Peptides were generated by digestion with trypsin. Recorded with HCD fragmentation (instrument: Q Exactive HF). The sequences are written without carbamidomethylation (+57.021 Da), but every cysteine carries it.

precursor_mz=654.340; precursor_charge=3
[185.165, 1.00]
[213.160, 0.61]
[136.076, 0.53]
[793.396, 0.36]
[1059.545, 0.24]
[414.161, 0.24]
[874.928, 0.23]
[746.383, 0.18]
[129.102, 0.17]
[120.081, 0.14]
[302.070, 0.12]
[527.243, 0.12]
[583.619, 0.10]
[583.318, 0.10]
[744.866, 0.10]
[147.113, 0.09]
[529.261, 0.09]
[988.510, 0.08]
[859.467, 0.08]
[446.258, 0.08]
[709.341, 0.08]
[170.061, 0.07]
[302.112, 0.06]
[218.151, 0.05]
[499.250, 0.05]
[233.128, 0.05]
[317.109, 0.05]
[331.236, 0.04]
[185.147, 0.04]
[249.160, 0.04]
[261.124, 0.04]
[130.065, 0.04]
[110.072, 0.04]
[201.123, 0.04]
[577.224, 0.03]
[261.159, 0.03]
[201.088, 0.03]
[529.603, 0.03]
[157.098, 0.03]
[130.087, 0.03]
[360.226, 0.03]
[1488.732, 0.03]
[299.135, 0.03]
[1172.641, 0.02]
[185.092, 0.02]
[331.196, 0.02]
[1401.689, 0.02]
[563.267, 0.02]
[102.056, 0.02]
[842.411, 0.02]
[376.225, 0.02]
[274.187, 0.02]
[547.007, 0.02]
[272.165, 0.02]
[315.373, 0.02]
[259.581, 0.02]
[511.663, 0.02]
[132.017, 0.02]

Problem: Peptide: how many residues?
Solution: Peptide length = 17 residues.

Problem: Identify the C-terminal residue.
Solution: Lysine (K)

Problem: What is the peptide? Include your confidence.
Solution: {"VIYPSNDIAEIYHDLAK": "secure, 99%"}

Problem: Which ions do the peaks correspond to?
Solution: immonium E = 102.056, immonium H = 110.072, y1-H2O = 129.102, y1-NH3 = 130.087, immonium Y = 136.076, y1 = 147.113, int(PS-CO) = 157.098, int(PS) = 185.092, a2 = 185.165, int(AE) = 201.088, y2-NH3 = 201.123, b2 = 213.160, y2 = 218.151, int(YP-CO) = 233.128, int(YP) = 261.124, int(PSN) = 299.135, int(SND) = 317.109, y3 = 331.236, b3 = 376.225, int(PSND) = 414.161, y4 = 446.258, int(PSNDI) = 527.243, y5 = 583.318, y15+++ = 583.619, y13++ = 744.866, y6 = 746.383, y14++ = 793.396, y7 = 859.467, y15++ = 874.928, y8 = 988.510, y9 = 1059.545, y10 = 1172.641, y12 = 1401.689, y13 = 1488.732